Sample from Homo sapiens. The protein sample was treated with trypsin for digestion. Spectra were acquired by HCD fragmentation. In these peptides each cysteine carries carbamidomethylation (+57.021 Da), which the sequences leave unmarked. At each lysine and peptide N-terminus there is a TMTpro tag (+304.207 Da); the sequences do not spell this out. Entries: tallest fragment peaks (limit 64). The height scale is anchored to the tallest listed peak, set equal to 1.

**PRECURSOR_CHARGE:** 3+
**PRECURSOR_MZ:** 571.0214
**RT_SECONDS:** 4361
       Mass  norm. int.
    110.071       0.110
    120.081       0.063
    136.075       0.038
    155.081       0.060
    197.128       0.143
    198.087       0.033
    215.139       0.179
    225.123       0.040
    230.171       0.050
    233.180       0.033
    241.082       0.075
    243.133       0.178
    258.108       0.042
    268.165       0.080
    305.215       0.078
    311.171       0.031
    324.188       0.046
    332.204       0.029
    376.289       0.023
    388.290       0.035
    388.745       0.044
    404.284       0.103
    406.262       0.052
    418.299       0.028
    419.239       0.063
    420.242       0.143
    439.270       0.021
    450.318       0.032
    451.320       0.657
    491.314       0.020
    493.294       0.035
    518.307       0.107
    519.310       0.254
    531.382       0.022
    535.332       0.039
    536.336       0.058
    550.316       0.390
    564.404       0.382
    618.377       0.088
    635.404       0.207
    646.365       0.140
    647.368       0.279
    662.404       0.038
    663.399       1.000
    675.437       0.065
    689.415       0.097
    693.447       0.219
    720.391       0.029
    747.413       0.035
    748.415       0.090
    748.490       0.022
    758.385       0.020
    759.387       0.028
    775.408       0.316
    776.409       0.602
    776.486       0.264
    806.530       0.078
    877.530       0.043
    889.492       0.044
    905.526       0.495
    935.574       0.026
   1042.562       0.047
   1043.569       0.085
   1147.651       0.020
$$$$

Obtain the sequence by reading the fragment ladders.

The 3+ precursor ion, m/z 571.0214, has neutral mass 1710.042 Da.

y-ion ladder, read starting at the C-terminus, from H2O plus a proton (19.018):
y1 451.320: +432.302 = K(+304.21)
y2 564.404: +113.084 = L/I
y3 693.447: +129.043 = E
y4 806.530: +113.083 = L/I
y5 935.574: +129.044 = E
From the last y ion to the whole peptide (MH+): 775.48 = an unresolved gap

For the b series, read from the N-terminus and start from a proton (1.007):
b1 406.262: +405.255 = T with the terminal +304.21
b2 493.294: +87.032 = S
b3 550.316: +57.022 = G
b4 663.399: +113.083 = L/I
b5 776.486: +113.087 = L/I
b6 905.526: +129.040 = E
b8 1147.651: +242.125 = a gap, perhaps E + L/I
What remains between the final b ion and the whole peptide (MH+, less water)? 545.39 = a gap, perhaps K(+304.21) + L/I

The peptide matched here is TSGIIEIEIK; its mass is calculated as 1710.042 Da. The ladders do not distinguish L from I.

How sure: 99%
Matched peaks:
215.139	internal IE-CO
225.123	internal IE-H2O
243.133	internal IE
305.215	cleaved tag
406.262	b1
451.320	y1
493.294	b2
550.316	b3
564.404	y2
635.404	a4
663.399	b4
675.437	y3-H2O
693.447	y3
748.490	a5
776.486	b5
806.530	y4
877.530	a6
905.526	b6
935.574	y5
1147.651	b8